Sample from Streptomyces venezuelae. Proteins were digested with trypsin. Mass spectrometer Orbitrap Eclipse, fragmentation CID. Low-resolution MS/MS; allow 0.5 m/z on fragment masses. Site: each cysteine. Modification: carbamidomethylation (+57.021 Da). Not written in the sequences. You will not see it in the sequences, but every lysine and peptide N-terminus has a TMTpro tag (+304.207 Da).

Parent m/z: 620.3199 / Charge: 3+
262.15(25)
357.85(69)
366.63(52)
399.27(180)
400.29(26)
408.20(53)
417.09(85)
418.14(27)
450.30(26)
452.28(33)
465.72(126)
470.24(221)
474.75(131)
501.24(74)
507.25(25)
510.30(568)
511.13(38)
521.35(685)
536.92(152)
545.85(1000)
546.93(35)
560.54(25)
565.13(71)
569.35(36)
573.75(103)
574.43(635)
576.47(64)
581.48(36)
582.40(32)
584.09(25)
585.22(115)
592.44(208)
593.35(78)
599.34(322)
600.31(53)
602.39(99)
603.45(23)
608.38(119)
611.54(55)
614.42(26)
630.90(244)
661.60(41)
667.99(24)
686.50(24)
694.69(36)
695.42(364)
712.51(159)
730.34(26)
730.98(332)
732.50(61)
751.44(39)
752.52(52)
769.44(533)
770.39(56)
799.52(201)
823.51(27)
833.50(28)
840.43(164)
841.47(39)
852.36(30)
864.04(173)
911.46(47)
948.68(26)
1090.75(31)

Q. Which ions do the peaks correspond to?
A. 262.15 (y(2) +EN) | 399.27 (y(3) +H) | 470.24 (y(4) +A) | 599.34 (y(5) +E) | 769.44 (y(7) +GL) | 840.43 (y(8) +A) | 911.46 (y(9) +A) | 560.54 (b(3) +IAA) | 661.60 (b(4) +T) | 732.50 (b(5) +A) | 833.50 (b(6) +T) | 948.68 (b(7) +D) | 510.30 (b(8)(2+) +A) | 1090.75 (b(9) +A) | 545.85 (b(9)(2+)) | 574.43 (b(10)(2+) +G) | 630.90 (b(11)(2+) +L) | 695.42 (b(12)(2+) +E) | 730.98 (b(13)(2+) +A) | 799.52 (b(14)(2+) +H) | 864.04 (b(15)(2+) +E) | 452.28 (y(4)-H2O) | 751.44 (y(7)-H2O) | 536.92 (b(9)-H2O(2+)) | 712.51 (y(6) or y(15)-H2O(2+)) | 400.29 (y(3) iso1) | 600.31 (y(5) iso1) | 770.39 (y(7) iso1) | 841.47 (y(8) iso1)

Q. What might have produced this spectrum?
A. IAATATDAAGLEAHEN
Assignment confidence: 0.99

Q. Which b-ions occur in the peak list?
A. b3, b4, b5, b6, b7, b8, b9, b10, b11, b12, b13, b14 and b15.

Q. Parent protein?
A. L,D-TPase catalytic domain-containing protein (DEJ46_14415, A0A5P2ATG8), residues 129 to 144.

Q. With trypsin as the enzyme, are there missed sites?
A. No missed sites.

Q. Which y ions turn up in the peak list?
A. y2, y3, y4, y5, y7, y8 and y9.